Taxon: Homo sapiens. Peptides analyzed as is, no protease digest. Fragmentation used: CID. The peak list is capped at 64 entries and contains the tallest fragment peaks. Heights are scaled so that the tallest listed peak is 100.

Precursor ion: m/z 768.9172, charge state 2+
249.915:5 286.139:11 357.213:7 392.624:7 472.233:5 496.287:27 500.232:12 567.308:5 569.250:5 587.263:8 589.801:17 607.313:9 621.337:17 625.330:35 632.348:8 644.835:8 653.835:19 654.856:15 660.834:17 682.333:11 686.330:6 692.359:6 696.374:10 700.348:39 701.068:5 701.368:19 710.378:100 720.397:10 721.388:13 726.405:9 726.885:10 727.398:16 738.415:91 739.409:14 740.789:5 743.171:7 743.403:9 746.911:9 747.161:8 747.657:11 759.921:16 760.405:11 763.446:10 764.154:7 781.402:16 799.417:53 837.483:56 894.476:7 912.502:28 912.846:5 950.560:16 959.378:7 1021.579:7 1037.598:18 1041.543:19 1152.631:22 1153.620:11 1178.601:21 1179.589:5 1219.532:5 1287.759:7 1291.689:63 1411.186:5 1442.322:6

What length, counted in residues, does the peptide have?
It contains 14 residues.

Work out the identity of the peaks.
  710.378 b13²⁺
  738.415 y6
  1291.689 b12
  837.483 y7
  799.417 b8
  700.348 b7
  625.330 y5
  912.502 b9
  496.287 y4
  1152.631 y10
  1178.601 b11
  1041.543 b10
  701.368 b13-H2O²⁺
  1037.598 y9
  589.801 b11²⁺
  759.921 parent-H2O²⁺
  781.402 b8-H2O
  950.560 y8
  721.388 y6-NH3
  500.232 b5
  682.333 b7-H2O
  760.405 parent-NH3²⁺
  286.139 b3
  720.397 y6-H2O
  607.313 y5-H2O
  587.263 b6
  569.250 b6-H2O

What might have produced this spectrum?
1. GLDVDSLVIEHIQV (0.99)

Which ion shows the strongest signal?
The peak at m/z 710.378 is the ion b13²⁺, which here means the first 13 residues (GLDVDSLVIEHIQ), charge 2+.